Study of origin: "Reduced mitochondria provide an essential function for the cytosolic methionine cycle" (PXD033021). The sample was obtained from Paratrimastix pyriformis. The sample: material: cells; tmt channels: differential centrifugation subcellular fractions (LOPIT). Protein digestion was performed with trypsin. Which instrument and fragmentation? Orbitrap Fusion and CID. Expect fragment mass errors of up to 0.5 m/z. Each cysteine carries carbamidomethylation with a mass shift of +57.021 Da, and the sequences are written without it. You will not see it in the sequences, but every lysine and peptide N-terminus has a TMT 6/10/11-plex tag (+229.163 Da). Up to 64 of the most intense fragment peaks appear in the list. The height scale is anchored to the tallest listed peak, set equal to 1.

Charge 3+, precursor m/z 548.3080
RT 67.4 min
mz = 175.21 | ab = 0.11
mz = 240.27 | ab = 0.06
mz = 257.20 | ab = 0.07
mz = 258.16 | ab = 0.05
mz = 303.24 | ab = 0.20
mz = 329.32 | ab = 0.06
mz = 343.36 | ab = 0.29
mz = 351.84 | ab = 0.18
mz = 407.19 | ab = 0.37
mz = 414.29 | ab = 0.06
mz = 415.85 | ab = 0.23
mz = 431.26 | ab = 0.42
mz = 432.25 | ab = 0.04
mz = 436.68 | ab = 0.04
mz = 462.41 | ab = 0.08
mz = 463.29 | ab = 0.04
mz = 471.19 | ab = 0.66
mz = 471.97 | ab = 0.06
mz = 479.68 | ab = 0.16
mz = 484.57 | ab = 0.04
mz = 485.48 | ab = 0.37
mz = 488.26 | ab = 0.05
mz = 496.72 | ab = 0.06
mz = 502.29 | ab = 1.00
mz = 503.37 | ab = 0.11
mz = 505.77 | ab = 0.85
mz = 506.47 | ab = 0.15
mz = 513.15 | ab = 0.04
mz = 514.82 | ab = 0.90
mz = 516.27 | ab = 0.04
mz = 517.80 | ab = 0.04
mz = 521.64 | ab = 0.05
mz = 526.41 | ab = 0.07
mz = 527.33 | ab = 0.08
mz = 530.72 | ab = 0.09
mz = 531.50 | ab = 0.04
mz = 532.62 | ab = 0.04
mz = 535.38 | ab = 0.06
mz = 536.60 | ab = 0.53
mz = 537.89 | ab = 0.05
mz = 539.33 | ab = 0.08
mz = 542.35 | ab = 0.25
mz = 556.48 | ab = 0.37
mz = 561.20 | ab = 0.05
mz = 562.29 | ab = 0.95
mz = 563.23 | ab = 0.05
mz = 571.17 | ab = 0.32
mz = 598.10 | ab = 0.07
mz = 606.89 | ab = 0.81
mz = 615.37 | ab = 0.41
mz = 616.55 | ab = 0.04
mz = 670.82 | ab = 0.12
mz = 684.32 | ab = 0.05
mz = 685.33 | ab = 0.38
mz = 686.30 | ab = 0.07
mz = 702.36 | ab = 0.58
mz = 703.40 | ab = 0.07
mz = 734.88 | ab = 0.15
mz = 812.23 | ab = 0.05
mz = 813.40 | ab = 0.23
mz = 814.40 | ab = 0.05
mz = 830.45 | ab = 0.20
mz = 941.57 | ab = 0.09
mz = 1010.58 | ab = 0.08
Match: ALAAEQQSLAQQR
Certainty: very high
Elemental formula: C66[13C]4H120N21[15N]O23 | Error: +1.2 ppm | Intensity explained: 85% | Bond coverage: 11 of 12 | Protein: Structural maintenance of chromosomes protein (PAPYR_1950, A0ABQ8UV10) | Location: 309-321 | Taxon: Paratrimastix pyriformis | Precursor neutral mass: 1641.902 Da | Order taken from the database: A1-L2
Annotated peaks:
| m/z | ion |
|---|---|
| 175.21 | y1 |
| 303.24 | y2 |
| 343.36 | b5++ or y6-NH3++ |
| 351.84 | y6++ |
| 407.19 | b6++ |
| 414.29 | b2 |
| 415.85 | y7++ |
| 431.26 | y3 |
| 432.25 | y3 isotope |
| 462.41 | b7-H2O++ |
| 471.19 | b7++ |
| 479.68 | y8++ |
| 485.48 | b3 |
| 502.29 | y4 |
| 503.37 | y4 isotope |
| 505.77 | b8-H2O++ |
| 514.82 | b8++ |
| 535.38 | y9-H2O++ |
| 539.33 | b4-NH3 |
| 542.35 | parent-H2O+++ |
| 556.48 | b4 |
| 562.29 | b9-H2O++ |
| 571.17 | b9++ |
| 606.89 | b10++ |
| 615.37 | y5 |
| 616.55 | y5 isotope |
| 670.82 | b11++ |
| 685.33 | b5 |
| 686.30 | b5 isotope |
| 702.36 | y6 |
| 703.40 | y6 isotope |
| 734.88 | b12++ |
| 813.40 | b6 or y7-NH3 |
| 830.45 | y7 |
| 941.57 | b7 |
| 1010.58 | b8-H2O |